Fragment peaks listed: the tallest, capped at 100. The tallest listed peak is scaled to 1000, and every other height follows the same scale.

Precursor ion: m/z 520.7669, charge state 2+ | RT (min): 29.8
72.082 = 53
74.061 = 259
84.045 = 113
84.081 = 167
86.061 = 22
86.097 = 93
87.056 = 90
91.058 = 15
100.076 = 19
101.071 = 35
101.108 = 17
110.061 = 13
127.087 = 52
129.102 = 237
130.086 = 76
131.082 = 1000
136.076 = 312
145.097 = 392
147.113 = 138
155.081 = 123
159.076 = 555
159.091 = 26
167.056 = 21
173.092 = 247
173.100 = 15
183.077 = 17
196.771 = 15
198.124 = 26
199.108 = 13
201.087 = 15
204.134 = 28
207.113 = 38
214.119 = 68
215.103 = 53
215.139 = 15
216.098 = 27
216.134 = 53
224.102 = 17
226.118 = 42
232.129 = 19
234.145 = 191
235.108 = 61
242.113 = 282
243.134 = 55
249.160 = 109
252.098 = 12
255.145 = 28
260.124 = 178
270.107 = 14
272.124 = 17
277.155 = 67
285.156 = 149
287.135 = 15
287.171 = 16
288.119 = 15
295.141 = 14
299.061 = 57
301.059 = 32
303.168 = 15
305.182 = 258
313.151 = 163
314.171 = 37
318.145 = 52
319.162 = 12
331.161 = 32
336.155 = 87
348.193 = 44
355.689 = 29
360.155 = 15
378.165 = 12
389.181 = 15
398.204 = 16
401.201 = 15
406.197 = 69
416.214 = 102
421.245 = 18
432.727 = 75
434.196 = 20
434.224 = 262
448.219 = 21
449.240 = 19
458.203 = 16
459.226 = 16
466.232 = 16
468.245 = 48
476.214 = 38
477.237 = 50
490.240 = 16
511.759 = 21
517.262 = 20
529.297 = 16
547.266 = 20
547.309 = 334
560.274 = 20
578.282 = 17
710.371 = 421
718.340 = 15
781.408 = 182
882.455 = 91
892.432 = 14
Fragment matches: 147.11 (y1) | 234.15 (y2) | 305.18 (y3) | 434.22 (y4) | 547.31 (y5) | 710.37 (y6) | 355.69 (y6(2+)) | 781.41 (y7) | 882.46 (y8) | 159.08 (b2) | 260.12 (b3) | 331.16 (b4) | 129.10 (y1-H2O) | 130.09 (y1-NH3) | 216.13 (y2-H2O) | 287.17 (y3-H2O) | 416.21 (y4-H2O) | 529.30 (y5-H2O) | 432.73 (y8-H2O(2+)) | 468.25 (y9-H2O(2+)) | 242.11 (b3-H2O) | 313.15 (b4-H2O) | 476.21 (b5-H2O) | 718.34 (b7-H2O) | 131.08 (a2) | 232.13 (a3) | 303.17 (a4) | 511.76 (precursor-H2O(2+)) | 145.10 (int(AT-CO)) | 155.08 (int(AT-H2O)) | 173.09 (int(AT)) | 183.08 (int(EA-H2O)) | 201.09 (int(EA)) | 207.11 (int(AY-CO)) | 215.14 (int(IE-CO)) | 235.11 (int(AY)) | 243.13 (int(IE)) | 249.16 (int(YI-CO)) | 270.11 (int(EAS-H2O)) | 277.16 (int(YI)) | 288.12 (int(EAS)) | 314.17 (int(IEA)) | 318.15 (int(TAY-H2O)) | 336.16 (int(TAY)) | 348.19 (int(AYI)) | 401.20 (int(IEAS)) | 406.20 (int(YIE)) | 449.24 (int(TAYI)) | 477.24 (int(AYIE)) | 74.06 (T immonium) | 84.05 (E-H2O immonium) | 84.08 (K-NH3 immonium) | 86.10 (L/I immonium) | 101.11 (K immonium) | 136.08 (Y immonium)
Putative peptide: SATAYIEASK [0.99]
Modified residues: none
Chemical formula: C45H73N11O17
Error: +0.6 ppm
Intensity explained: 85%
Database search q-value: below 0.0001
Stretches of unproven order: S1-A2

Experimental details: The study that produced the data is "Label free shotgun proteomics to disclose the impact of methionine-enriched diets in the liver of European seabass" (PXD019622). Sample source (organism): Dicentrarchus labrax. The sample: material: liver; time: 85 days of feeding. The enzyme used for digestion was trypsin. MS used: Q Exactive.